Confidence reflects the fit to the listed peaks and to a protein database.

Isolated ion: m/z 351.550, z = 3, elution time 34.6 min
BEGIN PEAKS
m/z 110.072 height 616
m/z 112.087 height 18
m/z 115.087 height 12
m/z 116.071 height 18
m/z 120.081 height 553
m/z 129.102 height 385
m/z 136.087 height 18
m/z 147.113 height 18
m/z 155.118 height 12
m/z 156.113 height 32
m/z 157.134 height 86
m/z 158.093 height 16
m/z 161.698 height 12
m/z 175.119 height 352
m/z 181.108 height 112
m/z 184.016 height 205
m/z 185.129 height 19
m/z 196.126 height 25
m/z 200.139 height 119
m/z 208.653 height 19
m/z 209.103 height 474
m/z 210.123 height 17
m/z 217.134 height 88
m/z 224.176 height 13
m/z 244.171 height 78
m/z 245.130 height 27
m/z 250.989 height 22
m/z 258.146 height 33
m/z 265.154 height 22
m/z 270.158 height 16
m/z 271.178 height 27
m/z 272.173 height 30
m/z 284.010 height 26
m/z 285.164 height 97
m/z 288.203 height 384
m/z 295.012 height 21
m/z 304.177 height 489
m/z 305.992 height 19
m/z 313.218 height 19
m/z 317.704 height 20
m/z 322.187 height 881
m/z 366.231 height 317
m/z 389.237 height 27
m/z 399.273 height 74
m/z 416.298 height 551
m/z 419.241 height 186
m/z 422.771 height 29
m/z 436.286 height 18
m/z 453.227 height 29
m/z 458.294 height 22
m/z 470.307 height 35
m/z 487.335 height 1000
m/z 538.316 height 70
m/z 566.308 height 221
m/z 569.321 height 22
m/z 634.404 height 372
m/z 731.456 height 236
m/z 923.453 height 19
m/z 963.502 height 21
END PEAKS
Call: HALPFAKIR [99%]
Matched intensity: 86%; Cleavages seen: 8 of 8; Protein's organism: Homo sapiens
What each peak is: {"H immonium": 110.072, "R-NH3 immonium": 112.087, "F immonium": 120.081, "internal AL-CO": 157.134, "y1-NH3": 158.093, "y1": 175.119, "a2": 181.108, "internal AL": 185.129, "y3-NH3^2+": 200.139, "y3^2+": 208.653, "b2": 209.103, "b4^2+": 210.123, "internal PF-CO": 217.134, "y4^2+": 244.171, "internal PF": 245.130, "y2-NH3": 271.178, "y2": 288.203, "b3-H2O": 304.177, "y5^2+": 317.704, "b3": 322.187, "y6^2+": 366.231, "y3-NH3": 399.273, "y3": 416.298, "b4": 419.241, "y7^2+": 422.771, "y8^2+": 458.294, "y4-NH3": 470.307, "y4": 487.335, "a5": 538.316, "b5": 566.308, "y5": 634.404, "y6": 731.456}

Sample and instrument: The sample under study is from Homo sapiens. For digestion, trypsin was used. Tandem mass spectra were obtained by HCD.